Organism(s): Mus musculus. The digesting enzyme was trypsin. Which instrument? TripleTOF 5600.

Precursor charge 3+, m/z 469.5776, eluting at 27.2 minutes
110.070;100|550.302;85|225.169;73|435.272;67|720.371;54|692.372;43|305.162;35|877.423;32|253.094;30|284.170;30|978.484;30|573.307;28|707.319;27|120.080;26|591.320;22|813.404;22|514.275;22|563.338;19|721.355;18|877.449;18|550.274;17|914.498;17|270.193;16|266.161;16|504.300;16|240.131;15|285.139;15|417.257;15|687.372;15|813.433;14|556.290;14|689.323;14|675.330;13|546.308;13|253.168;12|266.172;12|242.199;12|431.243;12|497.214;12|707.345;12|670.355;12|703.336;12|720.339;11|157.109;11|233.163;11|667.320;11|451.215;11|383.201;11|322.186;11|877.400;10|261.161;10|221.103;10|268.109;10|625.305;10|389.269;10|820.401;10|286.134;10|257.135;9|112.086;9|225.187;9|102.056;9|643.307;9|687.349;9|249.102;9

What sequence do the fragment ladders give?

A neutral mass of 1405.711 Da follows from the precursor at m/z 469.5776 with charge 3+.

Stepping through the y ions from the C-terminus, beginning from water plus a proton (19.018):
y2 322.186: +303.168 = possibly F + R
y3 435.272: +113.086 = L/I
y4 550.302: +115.030 = D
y5 687.349: +137.047 = H
Intact peptide (MH+) less the final y ion: 719.37 = a gap that this step does not resolve

Reading the b ions from the N-terminus, with a proton (1.007) as the start:
b2 270.193: +269.186 = possibly L/I + R
b3 417.257: +147.064 = F
b4 504.300: +87.043 = S
b5 591.320: +87.020 = S
b6 720.371: +129.051 = E

Reading, N- to C-terminus: [269.186 Da]FSSEHDL[303.168 Da] (unresolved stretches are given as masses). L stands for leucine or isoleucine, which have the same mass.

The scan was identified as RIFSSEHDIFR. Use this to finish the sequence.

269.186: RI, 269.185 by calculation
303.168: FR, 303.170 by calculation
Total: 1405.710 Da calculated, 1405.711 Da from the precursor.

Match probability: 99%
Matched peaks: 102.056 is Imm-E | 110.070 is Imm-H | 112.086 is Imm-R-NH3 | 120.080 is Imm-F | 157.109 is y1-H2O | 242.199 is a2 | 253.094 is internal HD | 253.168 is b2-NH3 | 261.161 is internal IF | 270.193 is b2 | 305.162 is y2-NH3 | 322.186 is y2 | 389.269 is a3 | 417.257 is b3 | 435.272 is y3 | 504.300 is b4 | 550.302 is y4 | 573.307 is b5-H2O | 591.320 is b5 | 687.349 is y5 | 692.372 is a6 | 703.336 is b6-NH3 | 720.371 is b6